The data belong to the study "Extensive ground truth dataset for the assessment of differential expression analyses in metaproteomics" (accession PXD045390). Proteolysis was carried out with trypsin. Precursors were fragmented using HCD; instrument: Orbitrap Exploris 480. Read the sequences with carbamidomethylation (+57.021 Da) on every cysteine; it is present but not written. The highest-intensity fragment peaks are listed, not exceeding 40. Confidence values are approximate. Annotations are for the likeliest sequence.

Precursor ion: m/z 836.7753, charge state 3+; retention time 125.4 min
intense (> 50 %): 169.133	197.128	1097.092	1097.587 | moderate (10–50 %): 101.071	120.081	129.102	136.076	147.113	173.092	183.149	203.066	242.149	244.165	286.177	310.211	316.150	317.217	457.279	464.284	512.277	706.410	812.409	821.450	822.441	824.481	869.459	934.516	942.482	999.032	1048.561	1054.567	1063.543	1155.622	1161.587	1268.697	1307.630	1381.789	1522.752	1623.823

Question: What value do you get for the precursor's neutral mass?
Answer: By the relation M = (m/z − 1.00728) × 3, M is 2507.304 Da.

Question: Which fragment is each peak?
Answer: 1097.587 y_19++ iso1 | 1097.092 y_19++ | 310.211 int(IPV) | 203.066 b_2 | 999.032 y_17++ | 129.102 y_1-H2O | 942.482 y_16++ | 316.150 b_3 | 821.450 y_7 | 457.279 int(PVIF) | 147.113 y_1 | 317.217 y_3 | 706.410 y_6 | 934.516 y_8 | 812.409 y_14++ | 1623.823 y_14 | 120.081 F immonium | 1048.561 y_18++ | 1307.630 y_11 | 464.284 y_4 | 1522.752 y_13 | 512.277 b_5

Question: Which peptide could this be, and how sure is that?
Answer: SDIPVIFLTSKDEEIDELFGLK [99%]

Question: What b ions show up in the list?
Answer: b2, b3 and b5.

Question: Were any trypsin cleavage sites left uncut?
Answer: 1, namely after K11.

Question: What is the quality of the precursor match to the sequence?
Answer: m/z calculated: 836.7755. Resulting error: -0.2 ppm.

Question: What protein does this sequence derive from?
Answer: Transcriptional regulatory protein ChvI (RL0036, Q1MNG3, Rhizobium johnstonii), residues 71 to 92 (shared; other genes: 9).